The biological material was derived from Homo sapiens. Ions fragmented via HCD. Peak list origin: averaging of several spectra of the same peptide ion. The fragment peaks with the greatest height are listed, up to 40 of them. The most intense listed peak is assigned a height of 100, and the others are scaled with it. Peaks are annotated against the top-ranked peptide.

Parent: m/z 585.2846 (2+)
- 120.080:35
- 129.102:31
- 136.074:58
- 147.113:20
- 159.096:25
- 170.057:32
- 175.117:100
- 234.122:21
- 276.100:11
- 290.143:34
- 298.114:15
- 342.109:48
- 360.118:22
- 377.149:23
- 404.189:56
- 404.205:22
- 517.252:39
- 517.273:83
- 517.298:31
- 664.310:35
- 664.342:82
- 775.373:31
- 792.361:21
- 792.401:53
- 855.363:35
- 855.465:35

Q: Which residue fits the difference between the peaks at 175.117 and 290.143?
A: A gap of 115.026 fits aspartate (D), residue mass 115.027.

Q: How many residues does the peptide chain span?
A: Number of residues: 9.

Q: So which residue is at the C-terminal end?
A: Residue: arginine (R).

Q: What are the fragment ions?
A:
  175.117 y1+ +R
  290.143 y2+ +D
  404.189 y3+ +N
  517.273 y4+ +L
  664.342 y5+ +F
  120.080 Imm-F

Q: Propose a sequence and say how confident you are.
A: ETM(ox)KFLNDR
Probability correct: 0.99

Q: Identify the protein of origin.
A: Keratin, type I cuticular Ha7 (KRT37, O76014), residues 106 to 114.

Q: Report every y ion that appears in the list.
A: y1, y2, y3, y4 and y5.